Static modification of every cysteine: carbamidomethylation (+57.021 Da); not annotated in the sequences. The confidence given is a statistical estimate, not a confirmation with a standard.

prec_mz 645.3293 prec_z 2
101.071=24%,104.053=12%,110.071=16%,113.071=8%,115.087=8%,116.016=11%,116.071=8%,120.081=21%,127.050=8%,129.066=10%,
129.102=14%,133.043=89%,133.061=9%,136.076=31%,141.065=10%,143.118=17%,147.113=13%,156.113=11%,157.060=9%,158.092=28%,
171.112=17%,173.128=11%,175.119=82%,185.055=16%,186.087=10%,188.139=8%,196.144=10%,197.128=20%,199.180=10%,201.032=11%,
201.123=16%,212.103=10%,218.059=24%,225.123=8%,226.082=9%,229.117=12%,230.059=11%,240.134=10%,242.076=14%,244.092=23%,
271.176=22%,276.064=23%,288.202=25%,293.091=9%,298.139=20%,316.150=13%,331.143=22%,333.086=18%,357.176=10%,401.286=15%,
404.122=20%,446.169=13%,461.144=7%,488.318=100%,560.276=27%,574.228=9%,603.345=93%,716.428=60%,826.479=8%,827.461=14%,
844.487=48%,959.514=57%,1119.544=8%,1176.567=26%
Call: LGCDQIDSLIR (secure)
PTMs: only the fixed ones
Chemical formula: C53H92N16O19S
Precursor error: -0.4 ppm
Explained intensity: 74%
Cleavages seen: 10 of 10
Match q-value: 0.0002
Protein: Uncharacterized protein (Bm7893, A0A4E9FF39)
Peak annotations: 101.07 -> immonium Q; 133.04 -> immonium C(cam); 143.12 -> a2; 158.09 -> y1-NH3; 171.11 -> b2; 173.13 -> internal SL-CO; 175.12 -> y1; 201.12 -> internal SL; 218.06 -> internal GC; 229.12 -> internal ID; 244.09 -> internal DQ; 271.18 -> y2-NH3; 276.06 -> internal CD; 288.20 -> y2; 298.14 -> internal IDS-H2O; 316.15 -> internal IDS; 331.14 -> b3; 333.09 -> internal GCD; 357.18 -> internal DQI; 401.29 -> y3; 404.12 -> internal CDQ; 446.17 -> b4; 461.14 -> internal GCDQ; 488.32 -> y4; 560.28 -> y9++; 574.23 -> b5; 603.35 -> y5; 716.43 -> y6; 826.48 -> y7-H2O; 827.46 -> y7-NH3; 844.49 -> y7; 959.51 -> y8; 1119.54 -> y9; 1176.57 -> y10

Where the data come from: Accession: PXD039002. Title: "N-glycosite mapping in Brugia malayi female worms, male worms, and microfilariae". Sample species: Brugia malayi. Enzyme: trypsin. Measured on Q Exactive (HCD).